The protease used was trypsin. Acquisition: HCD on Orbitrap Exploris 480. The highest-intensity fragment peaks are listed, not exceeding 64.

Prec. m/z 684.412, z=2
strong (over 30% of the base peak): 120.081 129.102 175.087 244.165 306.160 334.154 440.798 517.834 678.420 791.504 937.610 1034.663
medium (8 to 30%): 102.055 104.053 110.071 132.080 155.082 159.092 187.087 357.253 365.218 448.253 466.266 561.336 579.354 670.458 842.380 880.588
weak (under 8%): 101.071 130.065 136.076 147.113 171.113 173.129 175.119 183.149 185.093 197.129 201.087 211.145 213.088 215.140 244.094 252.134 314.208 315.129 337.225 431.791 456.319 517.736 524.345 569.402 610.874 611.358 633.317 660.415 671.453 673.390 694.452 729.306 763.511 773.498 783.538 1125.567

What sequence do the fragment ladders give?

The 2+ precursor at m/z 684.412 corresponds to a neutral mass of 1366.809 Da.

Beginning at water plus a proton (19.018), read the y ions from the C-terminus:
y1 147.113: +128.095 = K
y2 244.165: +97.052 = P
y3 357.253: +113.088 = L/I
y4 456.319: +99.066 = V
y5 569.402: +113.083 = L/I
y6 670.458: +101.056 = T
y7 783.538: +113.080 = L/I
y8 880.588: +97.050 = P
y9 937.610: +57.022 = G
y10 1034.663: +97.053 = P
MH+ - last y ion: 333.15 = a gap, perhaps F + W

These steps get as far as {333.15}PGPLTLVLPK, leaving the gaps open. Any L could be I.

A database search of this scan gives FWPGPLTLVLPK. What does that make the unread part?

333.15 Da is FW, whose residues add up to 333.148.
Whole peptide: calculated 1366.801 Da, measured 1366.809.

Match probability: 0.99
Fragment assignments:
mz,ion
120.081,imm. F
129.102,y1-H2O
147.113,y1
155.082,internal PG
159.092,imm. W
183.149,internal PL-CO
197.129,internal LT-H2O
211.145,internal PL
215.140,internal LT
244.165,y2
252.134,internal PGP
306.160,a2
314.208,internal TLV
334.154,b2
357.253,y3
365.218,internal PGPL
431.791,y8-H2O++
440.798,y8++
456.319,y4
466.266,internal PGPLT
517.834,y10++
524.345,internal PLTLV
569.402,y5
579.354,internal PGPLTL
610.874,y11++
670.458,y6
783.538,y7
880.588,y8
937.610,y9
1034.663,y10